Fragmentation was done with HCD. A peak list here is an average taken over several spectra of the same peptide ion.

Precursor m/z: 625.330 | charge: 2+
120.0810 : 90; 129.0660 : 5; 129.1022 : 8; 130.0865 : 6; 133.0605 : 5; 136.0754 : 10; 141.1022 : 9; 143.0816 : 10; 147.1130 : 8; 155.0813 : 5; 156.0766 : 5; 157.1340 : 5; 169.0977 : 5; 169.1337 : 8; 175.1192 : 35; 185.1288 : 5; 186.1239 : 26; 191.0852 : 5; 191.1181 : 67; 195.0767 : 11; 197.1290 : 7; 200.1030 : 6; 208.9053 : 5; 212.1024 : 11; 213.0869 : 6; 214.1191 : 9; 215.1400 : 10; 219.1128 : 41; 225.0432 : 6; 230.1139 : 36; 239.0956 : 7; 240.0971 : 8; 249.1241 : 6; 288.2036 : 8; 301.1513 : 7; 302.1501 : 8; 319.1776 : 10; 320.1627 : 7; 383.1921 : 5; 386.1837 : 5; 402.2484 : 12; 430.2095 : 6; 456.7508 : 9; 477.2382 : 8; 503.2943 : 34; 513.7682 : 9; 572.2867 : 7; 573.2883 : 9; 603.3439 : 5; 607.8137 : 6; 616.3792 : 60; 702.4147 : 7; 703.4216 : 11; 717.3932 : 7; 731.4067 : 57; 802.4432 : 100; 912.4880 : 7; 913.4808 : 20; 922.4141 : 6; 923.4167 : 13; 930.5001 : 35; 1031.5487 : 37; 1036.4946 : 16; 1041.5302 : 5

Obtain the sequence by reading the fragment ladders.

In neutral form, the 2+ precursor at m/z 625.330 has a mass of 1248.645 Da.

Reading from the C-terminal end, the y series starts at water plus a proton (19.018):
y1 175.1192: +156.1014 = R
y2 288.2036: +113.0844 = L/I
y3 402.2484: +114.0448 = N
y4 503.2943: +101.0459 = T
y5 616.3792: +113.0849 = L/I
y6 731.4067: +115.0275 = D
y7 802.4432: +71.0365 = A
y8 930.5001: +128.0569 = Q
y9 1031.5487: +101.0486 = T
From the final y ion to the whole peptide (MH+): 218.10 = a gap that may be A + F (this step gives no order)

From a start of one proton (1.007), the b ions read from the N-terminal end:
b2 219.1128: +218.1055 = a gap that may be A + F (this step gives no order)
b3 320.1627: +101.0499 = T

Combined: [218.1055]TQADLTNLR. These steps give only the mass of each gap. L stands for leucine or isoleucine, which have the same mass.

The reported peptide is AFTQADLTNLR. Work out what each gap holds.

- AF: calculated 218.106, observed 218.1055
Its calculated mass is 1248.646 Da, and the precursor gives 1248.645.

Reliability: near certain
Peak assignments: 175.1192 y1, 288.2036 y2, 402.2484 y3, 503.2943 y4, 616.3792 y5, 731.4067 y6, 802.4432 y7, 930.5001 y8, 1031.5487 y9, 219.1128 b2, 320.1627 b3, 912.4880 y8-H2O, 913.4808 y8-NH3, 456.7508 y8-H2O(2+), 302.1501 b3-H2O, 430.2095 b4-H2O, 191.1181 a2, 197.1290 internal-LT-H2O, 200.1030 internal-QA, 212.1024 internal-TQ-H2O, 215.1400 internal-LT, 230.1139 internal-TQ, 249.1241 internal-FT, 301.1513 internal-TQA, 120.0810 Imm-F